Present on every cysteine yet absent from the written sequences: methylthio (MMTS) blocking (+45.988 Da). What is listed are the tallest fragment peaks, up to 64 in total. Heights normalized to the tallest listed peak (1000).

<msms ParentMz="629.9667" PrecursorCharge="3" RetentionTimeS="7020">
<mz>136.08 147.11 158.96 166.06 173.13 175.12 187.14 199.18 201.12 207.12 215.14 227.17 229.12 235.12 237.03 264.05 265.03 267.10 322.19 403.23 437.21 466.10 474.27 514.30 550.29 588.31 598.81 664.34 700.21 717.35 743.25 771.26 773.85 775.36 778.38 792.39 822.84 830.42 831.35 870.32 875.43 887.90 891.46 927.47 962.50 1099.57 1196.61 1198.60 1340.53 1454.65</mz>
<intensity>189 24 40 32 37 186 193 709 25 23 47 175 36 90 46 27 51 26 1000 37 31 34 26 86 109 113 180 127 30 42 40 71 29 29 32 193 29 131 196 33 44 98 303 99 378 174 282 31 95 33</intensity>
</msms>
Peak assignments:
m/z 175.12: y1+
m/z 199.18: a2+
m/z 201.12: int LD-CO
m/z 207.12: int PH-CO
m/z 227.17: b2+
m/z 229.12: int LD
m/z 235.12: int PH
m/z 237.03: int DC-CO
m/z 264.05: int CN
m/z 265.03: int DC
m/z 322.19: y2+
m/z 437.21: y3+
m/z 466.10: int DCNS
m/z 550.29: y9++
m/z 598.81: y10++
m/z 664.34: y5+
m/z 773.85: y13++
m/z 775.36: y6-NH3+
m/z 792.39: y6+
m/z 822.84: y14-NH3++
m/z 831.35: y14++
m/z 887.90: y15++
m/z 891.46: y7+
m/z 962.50: y8+
m/z 1099.57: y9+
m/z 1196.61: y10+
Candidates: {"ILDCNSPHAVQNLDFR": "99%"}
Modifications: only the fixed ones; Calculated monoisotopic mass: 1886.8767 Da; Error: +0.8 ppm; Cleavages seen: 12 of 15; From protein: Uncharacterized protein YKL187C (YKL187C, P34231); Position in protein: 484-499; Observed mass: 1886.878 Da; Residues the ladder does not order: C4-S6, N12-L13

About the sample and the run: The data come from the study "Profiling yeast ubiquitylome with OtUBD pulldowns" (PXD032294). Source species: Saccharomyces cerevisiae. The digestion used trypsin. The peptides were measured on Q Exactive.